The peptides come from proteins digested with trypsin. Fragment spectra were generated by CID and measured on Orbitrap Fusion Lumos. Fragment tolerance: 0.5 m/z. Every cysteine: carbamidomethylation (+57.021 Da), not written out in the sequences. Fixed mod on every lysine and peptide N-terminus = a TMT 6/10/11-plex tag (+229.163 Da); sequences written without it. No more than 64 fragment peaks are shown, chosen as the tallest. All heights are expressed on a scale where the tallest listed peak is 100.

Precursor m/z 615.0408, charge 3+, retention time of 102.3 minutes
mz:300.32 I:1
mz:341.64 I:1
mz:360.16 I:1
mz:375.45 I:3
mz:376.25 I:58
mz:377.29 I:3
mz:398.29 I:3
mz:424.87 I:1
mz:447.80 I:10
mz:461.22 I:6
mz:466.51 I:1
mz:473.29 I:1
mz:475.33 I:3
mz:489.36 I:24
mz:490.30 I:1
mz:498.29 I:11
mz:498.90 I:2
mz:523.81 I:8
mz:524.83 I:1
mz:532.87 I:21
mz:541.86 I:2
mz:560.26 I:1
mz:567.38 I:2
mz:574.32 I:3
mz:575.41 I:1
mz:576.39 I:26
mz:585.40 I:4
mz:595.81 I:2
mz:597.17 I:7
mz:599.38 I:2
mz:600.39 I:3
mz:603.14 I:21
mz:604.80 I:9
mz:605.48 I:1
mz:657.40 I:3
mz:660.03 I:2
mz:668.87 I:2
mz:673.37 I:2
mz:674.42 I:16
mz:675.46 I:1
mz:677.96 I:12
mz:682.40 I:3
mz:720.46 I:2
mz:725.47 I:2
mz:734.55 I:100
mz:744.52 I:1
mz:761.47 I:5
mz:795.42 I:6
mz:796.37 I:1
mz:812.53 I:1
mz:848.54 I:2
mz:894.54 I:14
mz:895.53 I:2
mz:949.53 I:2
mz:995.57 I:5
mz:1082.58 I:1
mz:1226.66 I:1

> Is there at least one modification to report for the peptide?
No modification to report.

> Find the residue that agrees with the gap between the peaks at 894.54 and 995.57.
A gap of 101.03 fits threonine (T), residue mass 101.05.

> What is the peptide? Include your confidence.
PQNILVTSSGQIK
How sure: 99%
Alternative assignments: none

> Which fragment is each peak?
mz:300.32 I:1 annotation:n/a
mz:341.64 I:1 annotation:n/a
mz:360.16 I:1 annotation:n/a
mz:375.45 I:3 annotation:n/a
mz:376.25 I:58 annotation:y1
mz:377.29 I:3 annotation:y1 M+1
mz:398.29 I:3 annotation:n/a
mz:424.87 I:1 annotation:n/a
mz:447.80 I:10 annotation:b6++
mz:461.22 I:6 annotation:n/a
mz:466.51 I:1 annotation:n/a
mz:473.29 I:1 annotation:n/a
mz:475.33 I:3 annotation:y7++
mz:489.36 I:24 annotation:y2
mz:490.30 I:1 annotation:y2 M+1
mz:498.29 I:11 annotation:b7++
mz:498.90 I:2 annotation:n/a
mz:523.81 I:8 annotation:n/a
mz:524.83 I:1 annotation:n/a
mz:532.87 I:21 annotation:b8-H2O++
mz:541.86 I:2 annotation:b8++
mz:560.26 I:1 annotation:n/a
mz:567.38 I:2 annotation:n/a
mz:574.32 I:3 annotation:n/a
mz:575.41 I:1 annotation:n/a
mz:576.39 I:26 annotation:b9-H2O++
mz:585.40 I:4 annotation:b9++
mz:595.81 I:2 annotation:n/a
mz:597.17 I:7 annotation:n/a
mz:599.38 I:2 annotation:n/a
mz:600.39 I:3 annotation:y3-NH3
mz:603.14 I:21 annotation:n/a
mz:604.80 I:9 annotation:b10-H2O++
mz:605.48 I:1 annotation:n/a
mz:657.40 I:3 annotation:y4-NH3
mz:660.03 I:2 annotation:n/a
mz:668.87 I:2 annotation:n/a
mz:673.37 I:2 annotation:n/a
mz:674.42 I:16 annotation:y4
mz:675.46 I:1 annotation:y4 M+1
mz:677.96 I:12 annotation:b11++
mz:682.40 I:3 annotation:b4
mz:720.46 I:2 annotation:n/a
mz:725.47 I:2 annotation:b12-H2O++
mz:734.55 I:100 annotation:b12++
mz:744.52 I:1 annotation:n/a
mz:761.47 I:5 annotation:y5
mz:795.42 I:6 annotation:b5
mz:796.37 I:1 annotation:b5 M+1
mz:812.53 I:1 annotation:n/a
mz:848.54 I:2 annotation:y6
mz:894.54 I:14 annotation:b6
mz:895.53 I:2 annotation:b6 M+1
mz:949.53 I:2 annotation:y7
mz:995.57 I:5 annotation:b7
mz:1082.58 I:1 annotation:b8
mz:1226.66 I:1 annotation:b10

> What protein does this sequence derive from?
Cyclin-dependent kinase 6 (CDK6, Q00534), residues 148 to 160.

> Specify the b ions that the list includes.
b4, b5, b6, b7, b8, b9, b10, b11 and b12.

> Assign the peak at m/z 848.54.
Peak at m/z 848.54, assigned y6: the last 6 residues (SSGQIK), charge 1+.